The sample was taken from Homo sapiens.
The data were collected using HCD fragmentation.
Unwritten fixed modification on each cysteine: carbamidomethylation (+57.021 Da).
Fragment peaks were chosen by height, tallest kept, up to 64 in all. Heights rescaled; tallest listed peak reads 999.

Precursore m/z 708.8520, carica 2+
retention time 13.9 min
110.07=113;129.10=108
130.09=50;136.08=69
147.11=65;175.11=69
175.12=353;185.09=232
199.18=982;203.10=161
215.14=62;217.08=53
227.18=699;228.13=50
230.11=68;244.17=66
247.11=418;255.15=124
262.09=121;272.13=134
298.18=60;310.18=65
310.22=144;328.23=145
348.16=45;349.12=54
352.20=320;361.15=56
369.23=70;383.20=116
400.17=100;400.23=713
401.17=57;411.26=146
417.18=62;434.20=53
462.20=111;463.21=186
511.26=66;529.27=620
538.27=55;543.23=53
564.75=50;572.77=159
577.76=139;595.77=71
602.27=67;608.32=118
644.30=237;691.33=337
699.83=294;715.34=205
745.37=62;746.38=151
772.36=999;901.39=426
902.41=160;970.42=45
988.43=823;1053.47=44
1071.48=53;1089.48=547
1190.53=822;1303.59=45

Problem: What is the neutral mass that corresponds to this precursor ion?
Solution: 1415.689 Da [(m/z − 1.00728) × 2].

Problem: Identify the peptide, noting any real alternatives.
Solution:
- LLTTSEGADEPQR (confidence 99%)

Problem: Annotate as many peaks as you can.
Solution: {"175.12": "y_1", "400.23": "y_3", "529.27": "y_4", "644.30": "y_5", "715.34": "y_6", "772.36": "y_7", "901.39": "y_8", "988.43": "y_9", "1089.48": "y_10", "1190.53": "y_11", "595.77": "y_11^2+", "227.18": "b_2", "328.23": "b_3", "383.20": "y_3-NH3", "511.26": "y_4-H2O", "970.42": "y_9-H2O", "1071.48": "y_10-H2O", "310.22": "b_3-H2O", "411.26": "b_4-H2O", "199.18": "a_2", "175.11": "int(TT-CO)", "185.09": "int(TT-H2O)", "203.10": "int(TT)", "215.14": "int(LT)", "217.08": "int(SE)"}

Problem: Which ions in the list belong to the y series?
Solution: y1, y3, y4, y5, y6, y7, y8, y9, y10 and y11.

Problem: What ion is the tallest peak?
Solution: The signal at m/z 772.36 is annotated y_7: the last 7 residues (GADEPQR), charge 1+.

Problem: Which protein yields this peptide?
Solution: Galactokinase (GALK1, P51570), residues 75 to 87.

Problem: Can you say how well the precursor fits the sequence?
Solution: Taking 708.8519 as the calculated m/z, the error equals +0.1 ppm.